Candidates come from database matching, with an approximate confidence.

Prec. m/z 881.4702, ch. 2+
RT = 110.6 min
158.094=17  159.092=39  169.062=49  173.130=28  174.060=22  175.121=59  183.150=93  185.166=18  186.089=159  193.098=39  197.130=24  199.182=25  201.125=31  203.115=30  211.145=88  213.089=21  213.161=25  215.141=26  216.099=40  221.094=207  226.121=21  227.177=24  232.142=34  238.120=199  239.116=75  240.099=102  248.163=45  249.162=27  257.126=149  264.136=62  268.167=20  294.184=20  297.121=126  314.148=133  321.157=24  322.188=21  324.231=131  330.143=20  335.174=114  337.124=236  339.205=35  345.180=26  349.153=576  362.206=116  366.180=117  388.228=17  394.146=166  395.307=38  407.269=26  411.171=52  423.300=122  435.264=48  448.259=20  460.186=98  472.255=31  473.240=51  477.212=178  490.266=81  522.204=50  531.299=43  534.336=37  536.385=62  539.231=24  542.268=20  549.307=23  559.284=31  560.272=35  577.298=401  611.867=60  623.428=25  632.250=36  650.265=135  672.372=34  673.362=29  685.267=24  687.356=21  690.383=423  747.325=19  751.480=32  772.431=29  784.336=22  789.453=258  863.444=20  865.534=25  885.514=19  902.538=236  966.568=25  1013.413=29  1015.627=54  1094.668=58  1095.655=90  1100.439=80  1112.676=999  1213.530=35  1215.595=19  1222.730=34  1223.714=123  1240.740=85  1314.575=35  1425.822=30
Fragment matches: y_2 (248.163); y_3 (362.206); y_4 (490.266); y_5 (577.298); y_6 (690.383); y_7 (789.453); y_8 (902.538); y_9 (1015.627); y_10 (1112.676); y_11 (1240.740); y_13 (1425.822); b_1 (174.060); b_2 (337.124); b_3 (394.146); b_4 (522.204); b_5 (650.265); b_6 (747.325); y_3-17 (345.180); y_4-18 (472.255); y_4-17 (473.240); y_5-18 (559.284); y_5-17 (560.272); y_6-18 (672.372); y_6-17 (673.362); y_7-17 (772.431); y_8-17 (885.514); y_10-18 (1094.668); y_10-17 (1095.655); y_11-18 (1222.730); y_11-17 (1223.714); y_11-18(2+) (611.867); b_5-18 (632.250); internal GQ-28 (158.094); internal LS-28 (173.130); internal PI-28 (183.150); internal LV-28 (185.166); internal GQ (186.089); internal YG-28 (193.098); internal IL-28 (199.182); internal LS (201.125); internal PI (211.145); internal LV (213.161); internal SQ (216.099); internal YG (221.094); internal QP (226.121); internal IL (227.177); internal QQ (257.126); internal GQQ (314.148); internal PIL (324.231); internal SQN (330.143); internal QPI (339.205); internal YGQ (349.153); internal PILV (423.300); internal YGQQ (477.212); internal PILVL (536.385)
Leading candidate: (+42.01)-MYGQQPILVLSQNTK
Posterior probability: 0.99
Mods: acetylation on the N-terminus
Elemental formula: C78H128N20O24S
Calculated monoisotopic mass: 1760.9131 Da
Precursor error: +7.2 ppm
Protein: T-complex protein 1 subunit gamma (101744569, A0A8R1WM51)
Position in protein: 1-15
Neutral mass: 1760.926 Da
Order not fixed by the main ion series: T14-K15

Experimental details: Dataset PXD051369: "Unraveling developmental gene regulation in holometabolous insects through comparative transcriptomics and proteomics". The sample comes from Bombyx mori. Experimental condition: material: whole animal; time: egg, freshly laid (white); stage: egg. Protein digestion was performed with trypsin. Fragment spectra were generated by HCD and measured on Orbitrap Exploris 480.